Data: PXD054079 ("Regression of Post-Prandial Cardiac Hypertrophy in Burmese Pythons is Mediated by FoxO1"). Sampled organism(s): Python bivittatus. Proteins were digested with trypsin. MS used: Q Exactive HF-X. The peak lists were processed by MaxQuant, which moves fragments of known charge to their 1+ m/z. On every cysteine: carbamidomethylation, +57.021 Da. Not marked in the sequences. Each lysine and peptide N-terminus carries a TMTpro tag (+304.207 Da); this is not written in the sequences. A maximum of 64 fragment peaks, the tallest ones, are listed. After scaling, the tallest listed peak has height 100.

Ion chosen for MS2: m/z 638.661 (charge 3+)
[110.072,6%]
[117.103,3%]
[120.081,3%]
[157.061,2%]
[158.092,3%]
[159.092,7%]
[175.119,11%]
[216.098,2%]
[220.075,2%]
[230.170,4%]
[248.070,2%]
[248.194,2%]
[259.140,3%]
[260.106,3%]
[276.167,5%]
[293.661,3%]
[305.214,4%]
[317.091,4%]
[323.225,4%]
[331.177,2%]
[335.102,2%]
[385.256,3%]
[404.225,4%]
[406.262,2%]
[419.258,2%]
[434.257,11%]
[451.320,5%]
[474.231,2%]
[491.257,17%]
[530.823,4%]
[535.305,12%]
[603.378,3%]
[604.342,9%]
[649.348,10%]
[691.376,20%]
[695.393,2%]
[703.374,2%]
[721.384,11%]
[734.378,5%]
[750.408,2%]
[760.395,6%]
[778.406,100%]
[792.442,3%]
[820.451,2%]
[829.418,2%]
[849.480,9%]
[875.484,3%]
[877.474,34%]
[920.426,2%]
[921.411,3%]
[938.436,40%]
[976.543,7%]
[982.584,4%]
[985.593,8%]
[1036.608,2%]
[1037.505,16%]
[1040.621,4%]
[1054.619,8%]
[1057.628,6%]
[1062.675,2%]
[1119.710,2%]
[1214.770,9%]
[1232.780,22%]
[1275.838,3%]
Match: ETWGVVCSSLSQTR, 0.99
Elemental formula: C75[13C]7H133N21[15N]2O27S
Calculated mass: 1912.9638 Da
Share of listed intensity explained: 72%
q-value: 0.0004
From protein: Titin (TTN, A0A9F5I8Y1)
Location: 16944-16957
Precursor neutral mass: 1912.961 Da
Assignments:
158.092: y1-NH3
159.092: imm W
175.119: y1
216.098: internal-SQ
220.075: internal-CS-CO
248.070: internal-CS
259.140: y2-NH3
260.106: internal-VC
276.167: y2
305.214: intact tag
317.091: internal-CSS-H2O
335.102: internal-CSS
404.225: y3
406.262: a1
434.257: b1
474.231: y4-NH3
491.257: y4
535.305: b2
604.342: y5
691.376: y6
703.374: b3-H2O
721.384: b3
750.408: a4
760.395: b4-H2O
778.406: b4
849.480: a5
877.474: b5
920.426: y8-H2O
921.411: y8-NH3
938.436: y8
976.543: b6
1037.505: y9